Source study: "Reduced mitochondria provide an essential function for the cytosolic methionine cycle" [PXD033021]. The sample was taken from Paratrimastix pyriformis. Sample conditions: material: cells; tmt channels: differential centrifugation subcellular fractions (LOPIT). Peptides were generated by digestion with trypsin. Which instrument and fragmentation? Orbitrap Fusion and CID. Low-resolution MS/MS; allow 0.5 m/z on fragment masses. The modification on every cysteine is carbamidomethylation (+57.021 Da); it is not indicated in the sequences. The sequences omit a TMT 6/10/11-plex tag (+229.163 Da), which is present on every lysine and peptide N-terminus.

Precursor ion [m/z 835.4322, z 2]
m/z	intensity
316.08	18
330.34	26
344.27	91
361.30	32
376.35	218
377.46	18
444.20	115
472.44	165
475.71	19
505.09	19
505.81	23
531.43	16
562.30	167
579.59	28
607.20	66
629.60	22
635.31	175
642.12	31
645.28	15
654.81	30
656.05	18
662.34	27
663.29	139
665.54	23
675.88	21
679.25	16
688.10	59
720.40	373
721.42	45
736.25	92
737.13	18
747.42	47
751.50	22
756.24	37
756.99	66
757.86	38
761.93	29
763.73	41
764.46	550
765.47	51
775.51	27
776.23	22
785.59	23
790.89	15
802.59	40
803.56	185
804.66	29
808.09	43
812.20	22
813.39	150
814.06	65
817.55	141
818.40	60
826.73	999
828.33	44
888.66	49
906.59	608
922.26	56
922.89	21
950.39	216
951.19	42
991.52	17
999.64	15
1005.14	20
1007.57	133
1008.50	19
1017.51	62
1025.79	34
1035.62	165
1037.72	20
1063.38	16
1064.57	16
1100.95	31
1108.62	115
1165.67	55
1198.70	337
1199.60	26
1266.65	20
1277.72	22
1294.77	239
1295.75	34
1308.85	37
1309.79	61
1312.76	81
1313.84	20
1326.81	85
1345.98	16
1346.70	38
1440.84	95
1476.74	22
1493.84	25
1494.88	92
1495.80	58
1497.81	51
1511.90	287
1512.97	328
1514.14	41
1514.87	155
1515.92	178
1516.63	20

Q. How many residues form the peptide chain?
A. Residue count: 10.

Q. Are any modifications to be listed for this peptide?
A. Negative.

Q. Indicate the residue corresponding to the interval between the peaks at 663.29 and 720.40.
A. Spacing 57.11 -> glycine (G), residue mass 57.02.

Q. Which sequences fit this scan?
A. NQYEWGTGEK (very strong, 99%)

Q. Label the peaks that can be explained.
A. 376.35 = y1 +K | 562.30 = y3 +GE | 663.29 = y4 +T | 720.40 = y5 +G | 906.59 = y6 +W | 1035.62 = y7 +E | 1198.70 = y8 +Y | 1326.81 = y9 +Q | 344.27 = b1 +N | 472.44 = b2 +Q | 635.31 = b3 +Y | 764.46 = b4 +E | 950.39 = b5 +W | 1007.57 = b6 +G | 1108.62 = b7 +T | 1165.67 = b8 +G | 1294.77 = b9 +E | 888.66 = y6-H2O | 1017.51 = y7-H2O | 1308.85 = y9-H2O | 1309.79 = y9-NH3 | 747.42 = b4-NH3 | 1277.72 = b9-NH3 | 444.20 = a2 | 826.73 = p-H2O++ | 377.46 = y1 isotope | 721.42 = y5 isotope | 765.47 = b4 isotope | 951.19 = b5 isotope | 1008.50 = b6 isotope | 1199.60 = y8 isotope | 1295.75 = b9 isotope

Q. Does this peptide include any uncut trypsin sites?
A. There are none.

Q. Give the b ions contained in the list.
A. b1, b2, b3, b4, b5, b6, b7, b8 and b9.

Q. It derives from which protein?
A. folate gamma-glutamyl hydrolase (PAPYR_10530, A0ABQ8UBF3), residues 242 to 251.

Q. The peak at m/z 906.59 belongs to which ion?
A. What appears at m/z 906.59 is y6, namely the last 6 residues (WGTGEK), charge 1+.